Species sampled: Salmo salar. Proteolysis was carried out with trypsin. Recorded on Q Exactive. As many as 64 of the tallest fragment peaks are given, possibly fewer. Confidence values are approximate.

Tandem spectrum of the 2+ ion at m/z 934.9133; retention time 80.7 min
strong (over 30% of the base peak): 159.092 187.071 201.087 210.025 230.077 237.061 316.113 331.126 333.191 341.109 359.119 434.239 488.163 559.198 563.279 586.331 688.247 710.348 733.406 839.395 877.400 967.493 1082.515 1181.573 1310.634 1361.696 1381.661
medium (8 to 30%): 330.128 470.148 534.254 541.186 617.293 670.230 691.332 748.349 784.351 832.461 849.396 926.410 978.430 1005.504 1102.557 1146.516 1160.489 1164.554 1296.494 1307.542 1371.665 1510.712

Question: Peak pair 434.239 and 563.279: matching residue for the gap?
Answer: Subtraction gives 129.040, which matches the residue mass of glutamate (E) (129.043).

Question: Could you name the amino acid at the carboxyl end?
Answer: That is lysine (K).

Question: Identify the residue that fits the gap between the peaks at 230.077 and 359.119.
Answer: The distance between the peaks is 129.042, which fits the residue mass of glutamate (E), 129.043.

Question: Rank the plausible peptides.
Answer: DGGEEAEVDKEFETWK, 99%

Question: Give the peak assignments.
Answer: immonium W = 159.092; internal-GE = 187.071; internal-EA = 201.087; b(3) = 230.077; internal-GEE = 316.113; internal-EEA = 330.128; a(4) = 331.126; y(2) = 333.191; b(4)-H2O = 341.109; b(4) = 359.119; y(3) = 434.239; b(5)-H2O = 470.148; b(5) = 488.163; internal-KEFE = 534.254; b(6)-H2O = 541.186; b(6) = 559.198; y(4) = 563.279; b(7)-H2O = 670.230; b(7) = 688.247; y(11) 2+ = 691.332; y(5) = 710.348; y(6) = 839.395; y(15) 2+ = 877.400; precursor-NH3 2+ = 926.410; y(7) = 967.493; y(8) = 1082.515; y(9)-NH3 = 1164.554; y(9) = 1181.573; y(10) = 1310.634; y(11) = 1381.661; y(12) = 1510.712

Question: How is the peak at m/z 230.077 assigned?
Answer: It is b(3) at m/z 230.077: the first 3 residues (DGG), charge 1+.